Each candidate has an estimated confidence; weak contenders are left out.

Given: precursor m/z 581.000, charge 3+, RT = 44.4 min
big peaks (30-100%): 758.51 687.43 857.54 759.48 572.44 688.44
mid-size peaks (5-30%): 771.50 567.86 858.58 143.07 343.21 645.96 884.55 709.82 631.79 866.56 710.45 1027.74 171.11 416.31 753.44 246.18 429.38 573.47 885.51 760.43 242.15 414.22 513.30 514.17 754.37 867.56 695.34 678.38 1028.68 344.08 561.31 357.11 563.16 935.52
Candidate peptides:
1. GALTSQGVGIVADGVAVVK - near certain, 99%
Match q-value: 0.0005; Protein: Band 7 protein (Ccel_1382, B8I1D8); Location: 77-95; Protein's organism: Ruminiclostridium cellulolyticum; Measured neutral mass: 1739.978 Da; Termini: one end was not made by the enzyme
Identified fragments: 242.15 [b3] | 246.18 [y2] | 343.21 [b4] | 416.31 [y4] | 429.38 [y9++] | 572.44 [y6] | 573.47 [y6 M+1] | 687.43 [y7] | 688.44 [y7 M+1] | 753.44 [b9-H2O] | 758.51 [y8] | 759.48 [y8 M+1] | 771.50 [b9] | 857.54 [y9] | 858.58 [y9 M+1] | 884.55 [b10] | 885.51 [b10 M+1] | 1027.74 [y11] | 1028.68 [y11 M+1]

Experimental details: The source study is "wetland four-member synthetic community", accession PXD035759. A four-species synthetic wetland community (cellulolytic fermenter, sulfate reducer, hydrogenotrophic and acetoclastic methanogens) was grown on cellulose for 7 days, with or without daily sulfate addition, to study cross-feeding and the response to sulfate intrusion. Sample details: organism: Ruminiclostridium cellulolyticum + Desulfovibrio vulgaris + Methanospirillum hungatei + Methanosaeta concilii; strain: H10 + Hildenborough + JF-1 + GP6; material: cells (quad-culture cell pellet); medium: modified VM medium with 10 g/L cellulose. Peptides were generated by digestion with trypsin. Setup: LTQ Orbitrap Elite, HCD. Low-resolution MS/MS; allow 0.5 m/z on fragment masses.